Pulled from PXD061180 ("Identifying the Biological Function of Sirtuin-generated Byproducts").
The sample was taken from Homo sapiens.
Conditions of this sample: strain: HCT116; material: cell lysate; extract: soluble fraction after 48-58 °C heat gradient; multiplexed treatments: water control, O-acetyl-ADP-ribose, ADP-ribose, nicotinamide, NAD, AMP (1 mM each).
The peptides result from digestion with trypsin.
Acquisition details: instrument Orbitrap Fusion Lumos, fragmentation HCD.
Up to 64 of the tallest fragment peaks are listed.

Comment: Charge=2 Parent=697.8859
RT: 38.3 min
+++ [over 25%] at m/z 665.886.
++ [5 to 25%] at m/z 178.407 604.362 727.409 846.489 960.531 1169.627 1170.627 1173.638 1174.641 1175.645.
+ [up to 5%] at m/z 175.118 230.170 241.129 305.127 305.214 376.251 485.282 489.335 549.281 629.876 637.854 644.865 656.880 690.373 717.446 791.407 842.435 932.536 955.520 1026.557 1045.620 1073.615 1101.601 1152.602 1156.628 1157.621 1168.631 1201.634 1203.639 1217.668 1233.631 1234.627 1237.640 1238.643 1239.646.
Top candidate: (tmtpro)-ALDLENIM(ox)R
Match confidence: 90%
Modifications: a TMTpro tag on the N-terminus and oxidation on M8; Formula: C53[13C]7H104N14[15N]2O19S; Theoretical neutral mass: 1393.7560 Da; Explained intensity: 58%; Bond coverage: 8 of 8; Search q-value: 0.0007; Source protein: E3 ubiquitin-protein ligase RNF138 (RNF138, Q8WVD3); Taxon: Homo sapiens; Neutral mass: 1393.757 Da
Explained peaks: y(1) = 175.12; y(2)-NH3 = 305.13; intact tag = 305.21; b(1) = 376.25; y(4)-CH4SO = 485.28; b(2) = 489.34; y(4) = 549.28; b(3) = 604.36; prec-CH4SO++ = 665.89; b(4) = 717.45; y(6)-CH4SO = 727.41; y(6) = 791.41; y(7)-CH4SO = 842.44; b(5) = 846.49; a(6) = 932.54; y(8)-CH4SO = 955.52; b(6) = 960.53; a(7) = 1045.62; b(7) = 1073.62